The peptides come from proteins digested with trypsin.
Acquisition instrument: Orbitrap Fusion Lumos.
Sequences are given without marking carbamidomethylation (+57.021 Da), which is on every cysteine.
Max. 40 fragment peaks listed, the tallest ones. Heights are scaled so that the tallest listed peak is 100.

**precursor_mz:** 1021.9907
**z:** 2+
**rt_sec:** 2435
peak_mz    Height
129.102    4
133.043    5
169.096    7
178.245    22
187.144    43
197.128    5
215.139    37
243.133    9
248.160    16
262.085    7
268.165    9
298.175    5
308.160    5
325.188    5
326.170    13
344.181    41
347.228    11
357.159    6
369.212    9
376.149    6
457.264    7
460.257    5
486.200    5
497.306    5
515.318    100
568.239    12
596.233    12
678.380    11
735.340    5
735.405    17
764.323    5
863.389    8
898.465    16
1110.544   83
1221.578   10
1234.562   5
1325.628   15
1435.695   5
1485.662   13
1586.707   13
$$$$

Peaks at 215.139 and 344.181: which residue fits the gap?
The peaks are 129.042 apart, matching glutamate (E) with residue mass 129.043.

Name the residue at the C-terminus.
Residue: lysine (K).

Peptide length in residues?
Length: 18 residues.

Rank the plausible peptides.
TIELTCSQPDYGYPAVTK (99%)

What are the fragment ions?
129.102: y1-H2O, 133.043: immonium C(cam), 169.096: internal PA, 187.144: a2, 197.128: b2-H2O, 215.139: b2, 243.133: internal IE, 248.160: y2, 262.085: internal TC, 268.165: internal PAV, 326.170: b3-H2O, 344.181: b3, 347.228: y3, 369.212: internal PAVT, 376.149: internal PDY, 457.264: b4, 497.306: y5-H2O, 515.318: y5, 596.233: internal PDYGY, 678.380: y6, 735.405: y7, 898.465: y8, 1110.544: y10, 1221.578: y11-NH3, 1325.628: y12, 1485.662: y13, 1586.707: y14

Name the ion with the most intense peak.
What appears at m/z 515.318 is y5, namely the last 5 residues (PAVTK), charge 1+.